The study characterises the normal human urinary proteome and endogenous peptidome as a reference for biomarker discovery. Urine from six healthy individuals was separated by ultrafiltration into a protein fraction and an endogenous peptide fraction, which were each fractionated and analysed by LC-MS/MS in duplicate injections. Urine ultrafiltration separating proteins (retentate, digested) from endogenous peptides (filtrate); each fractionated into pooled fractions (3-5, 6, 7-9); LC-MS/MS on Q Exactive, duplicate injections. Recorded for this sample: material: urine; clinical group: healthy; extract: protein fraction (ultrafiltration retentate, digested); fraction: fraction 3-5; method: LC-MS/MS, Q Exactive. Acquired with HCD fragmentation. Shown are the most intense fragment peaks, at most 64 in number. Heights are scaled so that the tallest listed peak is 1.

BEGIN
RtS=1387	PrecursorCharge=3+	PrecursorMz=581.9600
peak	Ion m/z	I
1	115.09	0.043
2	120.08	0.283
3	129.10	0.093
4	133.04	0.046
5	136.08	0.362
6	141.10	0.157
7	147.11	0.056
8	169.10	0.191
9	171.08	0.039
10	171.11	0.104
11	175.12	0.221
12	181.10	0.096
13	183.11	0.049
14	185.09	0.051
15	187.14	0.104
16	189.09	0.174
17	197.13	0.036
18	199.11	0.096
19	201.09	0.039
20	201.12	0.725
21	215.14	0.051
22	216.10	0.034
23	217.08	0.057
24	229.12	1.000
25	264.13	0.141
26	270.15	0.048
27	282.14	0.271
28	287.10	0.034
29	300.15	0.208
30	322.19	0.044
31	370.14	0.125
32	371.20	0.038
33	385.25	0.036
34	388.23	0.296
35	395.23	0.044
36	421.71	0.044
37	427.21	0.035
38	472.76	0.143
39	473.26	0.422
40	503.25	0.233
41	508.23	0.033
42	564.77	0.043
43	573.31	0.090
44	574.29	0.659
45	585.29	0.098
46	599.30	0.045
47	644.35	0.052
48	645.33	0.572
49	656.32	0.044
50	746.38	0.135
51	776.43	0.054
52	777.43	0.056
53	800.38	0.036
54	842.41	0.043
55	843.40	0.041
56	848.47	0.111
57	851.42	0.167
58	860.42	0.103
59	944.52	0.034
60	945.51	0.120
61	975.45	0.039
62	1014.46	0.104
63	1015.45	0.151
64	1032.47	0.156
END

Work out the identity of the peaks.
141.10 [internal AP-CO] | 169.10 [internal AP] | 171.11 [internal LG] | 175.12 [y_1] | 181.10 [internal PT-H2O] | 187.14 [internal TL-CO] | 197.13 [internal TL-H2O] | 199.11 [internal PT] | 201.09 [internal EA] | 201.12 [a_2] | 215.14 [internal TL] | 216.10 [internal NT] | 229.12 [b_2] | 270.15 [internal APT] | 282.14 [b_3-H2O] | 287.10 [internal GDN] | 300.15 [b_3] | 388.23 [y_3] | 421.71 [y_8-H2O²⁺] | 503.25 [y_4] | 564.77 [y_11-NH3²⁺] | 574.29 [y_5] | 585.29 [internal PTTLGD] | 599.30 [b_6] | 645.33 [y_6] | 746.38 [y_7] | 842.41 [y_8-H2O] | 843.40 [y_8-NH3] | 860.42 [y_8] | 975.45 [y_9] | 1014.46 [y_10-H2O] | 1015.45 [y_10-NH3] | 1032.47 [y_10]

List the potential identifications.
VEAPTTLGDNTAAN[+0.9840]NVR
Match probability: 90%
Could also be: none in contention

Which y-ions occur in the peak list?
y1, y3, y4, y5, y6, y7, y8, y9 and y10.